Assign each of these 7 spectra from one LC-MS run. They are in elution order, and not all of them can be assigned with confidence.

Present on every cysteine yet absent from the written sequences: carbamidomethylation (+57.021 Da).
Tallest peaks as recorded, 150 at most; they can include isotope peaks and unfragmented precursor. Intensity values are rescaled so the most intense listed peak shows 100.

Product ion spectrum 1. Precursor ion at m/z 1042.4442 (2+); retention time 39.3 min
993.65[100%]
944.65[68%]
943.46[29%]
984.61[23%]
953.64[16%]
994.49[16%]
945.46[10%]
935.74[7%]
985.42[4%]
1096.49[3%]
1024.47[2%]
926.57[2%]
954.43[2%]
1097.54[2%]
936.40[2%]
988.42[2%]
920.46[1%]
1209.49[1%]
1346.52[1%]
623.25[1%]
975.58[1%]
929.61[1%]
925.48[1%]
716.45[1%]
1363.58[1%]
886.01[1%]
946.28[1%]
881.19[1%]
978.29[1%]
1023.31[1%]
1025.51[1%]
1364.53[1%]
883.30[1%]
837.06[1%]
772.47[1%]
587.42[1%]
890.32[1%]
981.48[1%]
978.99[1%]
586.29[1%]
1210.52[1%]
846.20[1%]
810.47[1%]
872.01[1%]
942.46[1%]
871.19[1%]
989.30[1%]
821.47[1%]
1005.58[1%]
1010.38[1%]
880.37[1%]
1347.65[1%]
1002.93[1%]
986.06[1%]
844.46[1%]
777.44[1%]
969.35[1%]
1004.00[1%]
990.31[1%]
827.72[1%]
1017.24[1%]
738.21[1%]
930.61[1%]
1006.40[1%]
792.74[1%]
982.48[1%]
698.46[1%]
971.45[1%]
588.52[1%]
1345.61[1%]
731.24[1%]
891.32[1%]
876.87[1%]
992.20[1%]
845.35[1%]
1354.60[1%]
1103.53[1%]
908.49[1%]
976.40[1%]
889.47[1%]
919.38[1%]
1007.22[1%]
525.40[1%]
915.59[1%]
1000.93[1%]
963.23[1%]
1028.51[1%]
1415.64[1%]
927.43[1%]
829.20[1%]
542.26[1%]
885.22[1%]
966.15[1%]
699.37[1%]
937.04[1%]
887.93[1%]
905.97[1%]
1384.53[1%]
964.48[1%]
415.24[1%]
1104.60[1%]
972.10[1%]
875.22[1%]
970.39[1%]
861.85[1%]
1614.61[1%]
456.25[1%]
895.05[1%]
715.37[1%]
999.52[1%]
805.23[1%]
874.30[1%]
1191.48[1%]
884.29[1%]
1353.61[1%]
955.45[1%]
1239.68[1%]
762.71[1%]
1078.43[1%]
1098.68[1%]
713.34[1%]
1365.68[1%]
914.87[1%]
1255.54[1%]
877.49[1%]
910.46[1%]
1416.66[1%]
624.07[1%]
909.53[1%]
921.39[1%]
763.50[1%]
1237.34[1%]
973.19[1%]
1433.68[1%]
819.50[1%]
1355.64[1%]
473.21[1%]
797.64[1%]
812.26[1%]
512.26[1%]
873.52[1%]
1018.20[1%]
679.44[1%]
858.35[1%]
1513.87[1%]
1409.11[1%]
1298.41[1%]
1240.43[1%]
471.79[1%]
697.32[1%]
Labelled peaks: b9 = 1096.49 | parent-98^2 = 993.65 | b9+i = 1097.54
Putative peptide: SKEEQELHDIHS[Phospho]TRS[Phospho]K, 0.40; or SKEEQELHDIHS[Phospho]T[Phospho]RSK, 0.25; or SKEEQELHDIHST[Phospho]RS[Phospho]K, 0.20

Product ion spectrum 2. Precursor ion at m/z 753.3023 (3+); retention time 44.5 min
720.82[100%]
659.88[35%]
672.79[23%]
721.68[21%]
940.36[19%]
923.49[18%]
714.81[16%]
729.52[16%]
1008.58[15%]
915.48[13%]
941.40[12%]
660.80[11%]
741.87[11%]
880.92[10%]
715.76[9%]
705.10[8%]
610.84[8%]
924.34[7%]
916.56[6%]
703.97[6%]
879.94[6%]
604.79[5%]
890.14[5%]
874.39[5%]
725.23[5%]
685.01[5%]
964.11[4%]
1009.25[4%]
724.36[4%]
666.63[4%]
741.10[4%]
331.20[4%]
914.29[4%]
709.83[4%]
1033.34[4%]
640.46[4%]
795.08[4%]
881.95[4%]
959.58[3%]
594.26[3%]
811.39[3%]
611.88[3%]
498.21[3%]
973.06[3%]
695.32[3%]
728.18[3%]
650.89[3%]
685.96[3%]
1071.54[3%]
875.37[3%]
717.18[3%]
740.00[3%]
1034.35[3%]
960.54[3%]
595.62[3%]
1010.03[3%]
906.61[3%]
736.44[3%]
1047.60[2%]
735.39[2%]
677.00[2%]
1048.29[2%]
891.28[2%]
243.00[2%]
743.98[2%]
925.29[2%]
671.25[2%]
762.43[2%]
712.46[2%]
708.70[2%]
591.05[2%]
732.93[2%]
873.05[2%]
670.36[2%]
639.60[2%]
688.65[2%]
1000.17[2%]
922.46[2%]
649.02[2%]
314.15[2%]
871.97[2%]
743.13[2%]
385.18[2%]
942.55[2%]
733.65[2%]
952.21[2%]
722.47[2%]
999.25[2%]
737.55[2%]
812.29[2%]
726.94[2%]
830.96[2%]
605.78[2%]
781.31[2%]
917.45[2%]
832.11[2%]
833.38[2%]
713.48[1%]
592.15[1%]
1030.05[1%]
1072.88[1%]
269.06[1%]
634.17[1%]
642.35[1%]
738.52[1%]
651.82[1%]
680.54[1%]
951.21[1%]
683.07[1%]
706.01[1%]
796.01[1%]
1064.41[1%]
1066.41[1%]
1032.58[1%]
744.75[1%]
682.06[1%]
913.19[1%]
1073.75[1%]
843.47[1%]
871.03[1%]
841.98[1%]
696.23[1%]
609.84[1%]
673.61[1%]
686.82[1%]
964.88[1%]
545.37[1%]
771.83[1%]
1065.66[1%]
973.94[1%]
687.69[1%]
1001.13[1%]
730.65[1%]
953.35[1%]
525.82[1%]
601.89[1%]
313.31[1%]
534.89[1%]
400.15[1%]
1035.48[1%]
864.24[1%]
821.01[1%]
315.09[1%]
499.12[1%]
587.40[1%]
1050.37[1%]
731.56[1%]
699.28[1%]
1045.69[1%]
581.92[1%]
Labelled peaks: y3 +PSK = 331.20 | y4 +S[Phospho] = 498.21 | y6 +GD = 670.36 | y10^2 = 594.26 | y11^2 +M = 659.88 | y14^2 +TSD = 811.39 | y15^2 +H = 879.94 | y16^2 +S = 923.49 | y17^2 +V = 973.06 | y18^2 +A = 1008.58 | y18^3 = 672.79 | b2 +LE = 243.00 | b9 = 940.36 | b10 +M = 1071.54 | b16^2 = 880.92 | y7-98 = 735.39 | b17-98^2 = 915.48 | parent-98^3 = 720.82 | y4+i = 499.12 | b9+i = 941.40
Putative peptide: LEAVSHTSDMHCGYGDS[Phospho]PSK, 0.95

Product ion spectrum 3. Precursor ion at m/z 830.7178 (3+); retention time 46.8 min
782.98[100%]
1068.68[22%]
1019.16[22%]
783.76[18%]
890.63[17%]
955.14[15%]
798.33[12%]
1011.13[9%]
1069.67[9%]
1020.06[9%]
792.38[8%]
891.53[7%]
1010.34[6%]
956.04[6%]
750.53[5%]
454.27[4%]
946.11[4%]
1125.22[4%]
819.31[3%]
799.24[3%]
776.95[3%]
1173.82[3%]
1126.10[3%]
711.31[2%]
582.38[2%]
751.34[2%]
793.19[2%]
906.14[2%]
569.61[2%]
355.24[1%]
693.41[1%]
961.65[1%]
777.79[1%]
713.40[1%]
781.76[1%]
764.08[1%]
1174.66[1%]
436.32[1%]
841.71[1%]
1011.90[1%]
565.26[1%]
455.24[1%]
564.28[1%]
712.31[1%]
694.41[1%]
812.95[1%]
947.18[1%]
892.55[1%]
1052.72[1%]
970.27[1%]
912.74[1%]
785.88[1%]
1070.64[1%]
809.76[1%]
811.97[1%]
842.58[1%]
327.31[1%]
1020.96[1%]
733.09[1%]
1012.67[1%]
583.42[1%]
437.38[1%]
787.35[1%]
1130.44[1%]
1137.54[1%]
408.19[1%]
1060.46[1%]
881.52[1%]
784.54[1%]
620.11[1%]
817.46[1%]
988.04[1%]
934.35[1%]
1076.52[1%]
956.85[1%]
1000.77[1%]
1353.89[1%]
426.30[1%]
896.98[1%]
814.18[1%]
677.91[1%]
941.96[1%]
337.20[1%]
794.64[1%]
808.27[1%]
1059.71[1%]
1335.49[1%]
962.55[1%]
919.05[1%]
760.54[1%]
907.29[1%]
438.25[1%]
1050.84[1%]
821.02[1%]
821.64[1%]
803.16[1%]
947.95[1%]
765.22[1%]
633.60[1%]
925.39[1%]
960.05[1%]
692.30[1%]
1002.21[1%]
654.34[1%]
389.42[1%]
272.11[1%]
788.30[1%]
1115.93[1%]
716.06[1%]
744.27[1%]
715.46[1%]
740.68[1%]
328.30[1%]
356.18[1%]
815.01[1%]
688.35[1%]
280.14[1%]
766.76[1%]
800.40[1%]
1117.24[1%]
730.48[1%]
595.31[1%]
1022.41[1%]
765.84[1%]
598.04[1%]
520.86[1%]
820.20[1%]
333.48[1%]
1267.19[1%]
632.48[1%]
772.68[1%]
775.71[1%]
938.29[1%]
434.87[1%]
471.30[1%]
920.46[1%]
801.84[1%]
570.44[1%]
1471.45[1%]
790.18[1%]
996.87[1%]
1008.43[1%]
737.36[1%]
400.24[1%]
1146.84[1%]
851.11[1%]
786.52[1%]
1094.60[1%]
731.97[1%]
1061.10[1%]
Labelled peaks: y15^2 = 890.63 | y16^2 +E = 955.14 | y17^2 +Q = 1019.16 | y18^2 +V = 1068.68 | y19^3 +I = 750.53 | y20^2 +P = 1173.82 | y20^3 = 782.98 | b5 = 454.27 | b6 +Q = 582.38 | b7 +E = 711.31 | y16-18^2 = 946.11 | parent-98^3 = 798.33 | b5+i = 455.24 | b6+i = 583.42 | b7+i = 712.31
Putative peptide: GSPIVQEPEEASEPKEESS[Phospho]PRK, 0.70; or GSPIVQEPEEASEPKEES[Phospho]SPRK, 0.15; or something else, 0.15

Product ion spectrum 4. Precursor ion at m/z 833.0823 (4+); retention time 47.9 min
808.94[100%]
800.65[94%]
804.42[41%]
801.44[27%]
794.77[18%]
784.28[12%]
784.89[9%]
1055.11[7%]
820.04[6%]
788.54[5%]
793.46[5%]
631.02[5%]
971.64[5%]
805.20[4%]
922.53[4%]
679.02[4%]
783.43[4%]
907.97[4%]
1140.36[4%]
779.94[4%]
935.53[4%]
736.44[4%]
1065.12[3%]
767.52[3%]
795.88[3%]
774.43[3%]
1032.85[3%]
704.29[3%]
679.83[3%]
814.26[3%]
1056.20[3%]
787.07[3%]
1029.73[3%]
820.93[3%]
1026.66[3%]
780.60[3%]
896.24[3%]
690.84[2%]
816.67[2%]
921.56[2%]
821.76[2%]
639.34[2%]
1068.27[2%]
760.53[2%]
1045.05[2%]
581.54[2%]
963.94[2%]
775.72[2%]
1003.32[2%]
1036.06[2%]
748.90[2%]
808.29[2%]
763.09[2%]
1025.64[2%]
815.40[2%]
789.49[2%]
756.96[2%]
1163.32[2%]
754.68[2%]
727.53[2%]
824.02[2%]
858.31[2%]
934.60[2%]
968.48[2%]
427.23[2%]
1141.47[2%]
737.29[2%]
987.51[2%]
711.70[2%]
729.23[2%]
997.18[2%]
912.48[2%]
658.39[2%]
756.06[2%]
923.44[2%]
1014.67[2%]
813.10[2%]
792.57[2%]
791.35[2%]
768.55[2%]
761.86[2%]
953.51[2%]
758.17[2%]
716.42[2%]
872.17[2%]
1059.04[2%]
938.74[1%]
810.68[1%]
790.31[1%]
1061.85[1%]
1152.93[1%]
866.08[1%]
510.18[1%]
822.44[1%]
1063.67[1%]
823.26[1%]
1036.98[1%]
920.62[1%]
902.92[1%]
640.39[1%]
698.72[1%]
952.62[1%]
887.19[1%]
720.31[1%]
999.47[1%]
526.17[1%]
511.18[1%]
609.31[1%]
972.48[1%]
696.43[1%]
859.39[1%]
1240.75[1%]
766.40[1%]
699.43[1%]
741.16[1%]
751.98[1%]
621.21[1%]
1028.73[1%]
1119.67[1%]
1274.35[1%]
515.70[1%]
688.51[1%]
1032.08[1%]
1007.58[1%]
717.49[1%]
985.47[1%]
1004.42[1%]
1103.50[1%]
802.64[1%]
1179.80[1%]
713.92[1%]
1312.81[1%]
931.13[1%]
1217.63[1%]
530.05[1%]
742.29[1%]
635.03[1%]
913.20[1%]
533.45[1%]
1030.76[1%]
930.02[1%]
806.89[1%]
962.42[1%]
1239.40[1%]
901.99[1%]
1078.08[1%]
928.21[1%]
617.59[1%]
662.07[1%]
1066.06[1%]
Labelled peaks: y17^2 = 1045.05 | b6 = 639.34 | b7 +K = 767.52 | b14^2 = 800.65 | parent-98^4 = 808.94 | b7+i = 768.55
Putative peptide: HSSDVLKEESEDDQNHS[Phospho]DEDNTEVS[Phospho]PVK, 0.75; or HSSDVLKEESEDDQNHSDEDNT[Phospho]EVS[Phospho]PVK, 0.10; or HSSDVLKEES[Phospho]EDDQNHSDEDNTEVS[Phospho]PVK, 0.05

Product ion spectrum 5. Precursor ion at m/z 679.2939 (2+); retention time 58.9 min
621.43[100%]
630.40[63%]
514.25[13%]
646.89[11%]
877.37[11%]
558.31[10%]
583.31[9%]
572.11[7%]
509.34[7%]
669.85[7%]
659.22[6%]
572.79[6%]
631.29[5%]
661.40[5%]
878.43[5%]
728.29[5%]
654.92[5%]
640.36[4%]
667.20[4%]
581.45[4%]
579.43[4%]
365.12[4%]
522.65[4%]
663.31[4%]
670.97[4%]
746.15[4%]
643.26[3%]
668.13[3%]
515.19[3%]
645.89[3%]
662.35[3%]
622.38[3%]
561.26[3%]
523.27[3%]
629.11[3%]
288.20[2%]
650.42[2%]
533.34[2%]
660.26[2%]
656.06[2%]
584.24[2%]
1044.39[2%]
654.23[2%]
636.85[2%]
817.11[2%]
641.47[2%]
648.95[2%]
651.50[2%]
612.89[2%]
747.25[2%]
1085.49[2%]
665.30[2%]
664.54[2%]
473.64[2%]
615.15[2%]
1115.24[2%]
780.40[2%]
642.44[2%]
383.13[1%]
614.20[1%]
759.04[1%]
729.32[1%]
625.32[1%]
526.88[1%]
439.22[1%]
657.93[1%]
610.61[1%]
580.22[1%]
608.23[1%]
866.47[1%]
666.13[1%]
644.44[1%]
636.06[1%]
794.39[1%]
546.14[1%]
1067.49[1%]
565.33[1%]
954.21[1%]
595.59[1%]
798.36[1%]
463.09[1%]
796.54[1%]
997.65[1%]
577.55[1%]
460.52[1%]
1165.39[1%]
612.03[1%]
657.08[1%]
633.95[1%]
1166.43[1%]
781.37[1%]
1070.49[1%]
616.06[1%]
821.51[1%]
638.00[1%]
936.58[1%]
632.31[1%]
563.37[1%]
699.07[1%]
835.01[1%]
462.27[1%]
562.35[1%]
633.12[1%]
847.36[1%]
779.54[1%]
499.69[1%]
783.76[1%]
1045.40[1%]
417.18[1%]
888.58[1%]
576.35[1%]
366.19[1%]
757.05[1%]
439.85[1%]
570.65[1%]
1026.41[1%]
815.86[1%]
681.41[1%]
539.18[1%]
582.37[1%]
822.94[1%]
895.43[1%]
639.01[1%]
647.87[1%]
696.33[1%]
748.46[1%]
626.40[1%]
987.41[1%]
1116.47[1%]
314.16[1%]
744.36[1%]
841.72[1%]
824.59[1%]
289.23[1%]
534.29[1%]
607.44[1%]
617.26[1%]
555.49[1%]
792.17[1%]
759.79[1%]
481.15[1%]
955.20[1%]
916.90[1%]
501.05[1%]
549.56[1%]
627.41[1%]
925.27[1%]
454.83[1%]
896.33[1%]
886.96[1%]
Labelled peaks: y2 +LR = 288.20 | y4 +PE = 514.25 | y7 +PVS[Phospho] = 877.37 | y8 +S[Phospho] = 1044.39 | y9^2 +A = 558.31 | y5-98 = 583.31 | y5-18 = 663.31 | y9-98^2 = 509.34 | b6-98 = 579.43 | b6-18 = 659.22 | b7-98 = 746.15 | parent-98^2 = 630.40 | y4+i = 515.19 | y5-98+i = 584.24 | b6-18+i = 660.26 | b7-98+i = 747.25 | y7+i = 878.43 | y8+i = 1045.40
Putative peptide: ELAS[Phospho]PVS[Phospho]PELR, 0.99

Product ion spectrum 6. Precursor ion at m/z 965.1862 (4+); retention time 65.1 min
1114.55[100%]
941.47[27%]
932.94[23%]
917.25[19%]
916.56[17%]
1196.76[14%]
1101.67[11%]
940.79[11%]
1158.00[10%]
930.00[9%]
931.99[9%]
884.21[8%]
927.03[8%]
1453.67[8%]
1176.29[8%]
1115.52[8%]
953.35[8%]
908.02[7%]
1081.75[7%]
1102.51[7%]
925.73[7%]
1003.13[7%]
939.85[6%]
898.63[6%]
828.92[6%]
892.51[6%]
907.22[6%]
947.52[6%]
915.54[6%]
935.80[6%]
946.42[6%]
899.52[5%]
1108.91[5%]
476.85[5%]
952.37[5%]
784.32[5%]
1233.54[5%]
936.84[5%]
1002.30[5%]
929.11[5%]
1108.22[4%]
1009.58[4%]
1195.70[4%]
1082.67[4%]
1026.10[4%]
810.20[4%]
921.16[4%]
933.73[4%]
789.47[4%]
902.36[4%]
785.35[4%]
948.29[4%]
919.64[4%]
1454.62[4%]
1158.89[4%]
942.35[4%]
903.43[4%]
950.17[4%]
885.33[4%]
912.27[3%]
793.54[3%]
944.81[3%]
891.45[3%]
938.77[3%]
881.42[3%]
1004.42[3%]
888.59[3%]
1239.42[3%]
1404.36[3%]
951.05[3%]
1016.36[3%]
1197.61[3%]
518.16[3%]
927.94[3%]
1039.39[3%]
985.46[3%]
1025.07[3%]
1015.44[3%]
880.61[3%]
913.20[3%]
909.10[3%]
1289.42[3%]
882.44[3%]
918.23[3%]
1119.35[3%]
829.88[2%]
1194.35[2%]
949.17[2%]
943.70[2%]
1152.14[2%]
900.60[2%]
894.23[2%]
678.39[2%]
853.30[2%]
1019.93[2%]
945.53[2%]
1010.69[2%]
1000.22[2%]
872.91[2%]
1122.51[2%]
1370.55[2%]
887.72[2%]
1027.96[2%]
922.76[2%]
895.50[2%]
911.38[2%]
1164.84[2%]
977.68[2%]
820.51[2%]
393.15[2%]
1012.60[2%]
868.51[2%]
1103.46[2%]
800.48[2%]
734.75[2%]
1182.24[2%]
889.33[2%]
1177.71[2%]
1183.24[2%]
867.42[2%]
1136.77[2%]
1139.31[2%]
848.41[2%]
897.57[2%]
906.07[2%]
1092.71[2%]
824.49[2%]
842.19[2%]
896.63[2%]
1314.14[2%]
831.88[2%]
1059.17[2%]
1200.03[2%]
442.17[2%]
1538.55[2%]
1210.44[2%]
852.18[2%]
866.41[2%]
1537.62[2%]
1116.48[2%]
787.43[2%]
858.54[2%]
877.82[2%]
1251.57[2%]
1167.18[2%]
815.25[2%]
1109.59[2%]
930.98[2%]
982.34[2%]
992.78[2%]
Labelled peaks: y7 = 784.32 | y11 = 1122.51 | y22^2 = 1101.67 | y32^3 = 1114.55 | y33^3 +M = 1158.00 | b5 = 518.16 | b27^3 = 931.99 | b28^2 +L = 1453.67 | y18-17^2 = 917.25 | parent-98^4 = 940.79
Putative peptide: AAEDMPEAEQDLERAPTPGGGHPDS[Phospho]PGLPAPAGQQQR, 0.90; or AAEDMPEAEQDLERAPT[Phospho]PGGGHPDSPGLPAPAGQQQR, 0.05

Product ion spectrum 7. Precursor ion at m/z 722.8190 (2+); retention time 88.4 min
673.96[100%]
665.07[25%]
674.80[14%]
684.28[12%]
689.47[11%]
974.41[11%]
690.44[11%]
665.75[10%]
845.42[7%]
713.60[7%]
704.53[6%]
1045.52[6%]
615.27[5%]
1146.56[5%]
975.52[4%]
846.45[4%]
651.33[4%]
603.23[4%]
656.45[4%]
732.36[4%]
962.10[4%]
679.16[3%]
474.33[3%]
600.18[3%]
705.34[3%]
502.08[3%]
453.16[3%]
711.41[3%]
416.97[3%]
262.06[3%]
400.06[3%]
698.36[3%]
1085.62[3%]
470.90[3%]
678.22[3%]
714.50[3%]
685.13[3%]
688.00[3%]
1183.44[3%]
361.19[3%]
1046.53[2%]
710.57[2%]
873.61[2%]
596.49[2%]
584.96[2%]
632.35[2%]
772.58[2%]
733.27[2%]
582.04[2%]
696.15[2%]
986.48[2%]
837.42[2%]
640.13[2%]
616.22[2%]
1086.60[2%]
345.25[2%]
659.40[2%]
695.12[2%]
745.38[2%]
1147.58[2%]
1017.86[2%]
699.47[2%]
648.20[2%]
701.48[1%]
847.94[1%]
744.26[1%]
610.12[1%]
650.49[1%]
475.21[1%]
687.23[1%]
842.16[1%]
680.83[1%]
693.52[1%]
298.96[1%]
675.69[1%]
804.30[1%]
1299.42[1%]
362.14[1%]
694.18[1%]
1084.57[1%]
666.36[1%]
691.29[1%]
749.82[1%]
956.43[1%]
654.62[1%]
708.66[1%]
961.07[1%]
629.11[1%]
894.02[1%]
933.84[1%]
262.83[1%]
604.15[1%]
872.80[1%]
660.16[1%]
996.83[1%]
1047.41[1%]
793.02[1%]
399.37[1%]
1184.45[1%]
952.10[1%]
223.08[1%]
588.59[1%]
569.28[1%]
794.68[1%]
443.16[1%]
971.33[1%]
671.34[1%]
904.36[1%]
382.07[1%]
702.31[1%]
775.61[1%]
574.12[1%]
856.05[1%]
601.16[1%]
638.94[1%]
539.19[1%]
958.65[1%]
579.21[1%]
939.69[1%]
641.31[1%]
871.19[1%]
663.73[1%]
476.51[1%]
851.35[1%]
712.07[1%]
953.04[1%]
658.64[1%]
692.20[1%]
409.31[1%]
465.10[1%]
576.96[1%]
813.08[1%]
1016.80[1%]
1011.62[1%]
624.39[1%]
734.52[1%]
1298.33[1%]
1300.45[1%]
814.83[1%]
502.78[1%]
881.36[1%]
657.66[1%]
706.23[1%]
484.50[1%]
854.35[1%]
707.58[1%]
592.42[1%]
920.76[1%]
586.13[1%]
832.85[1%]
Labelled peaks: y2 +DK = 262.06 | y3 +V = 361.19 | y4 +L = 474.33 | y5 +E = 603.23 | y6 +E = 732.36 | y7 +L = 845.42 | y8 +E = 974.41 | y9 +A = 1045.52 | y10 +T = 1146.56 | b3 +S[Phospho]MT = 400.06 | b5 +AE = 600.18 | b10 = 1183.44 | b4-18 = 453.16 | b5-98 = 502.08 | b6-98 = 615.27 | b10-98 = 1085.62 | parent-98^2 = 673.96 | y4+i = 475.21 | b5+i = 601.16 | y5+i = 604.15 | b6-98+i = 616.22 | y6+i = 733.27 | y7+i = 846.45 | y8+i = 975.52 | y9+i = 1046.53 | b10-98+i = 1086.60 | y10+i = 1147.58 | b10+i = 1184.45
Putative peptide: S[Phospho]MTAELEELVDK, 0.98

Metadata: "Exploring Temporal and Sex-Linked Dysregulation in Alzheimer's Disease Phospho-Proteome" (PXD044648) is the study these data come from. The sample was sourced from Mus musculus. Recorded for this sample: material: hippocampus; time: 9 months of age; extract: TiO2-enriched phosphopeptides. Enzymatic digestion was performed using trypsin. Fragmentation by CID; spectra measured on LTQ Orbitrap Elite. Fragment m/z values are accurate only to about 0.5.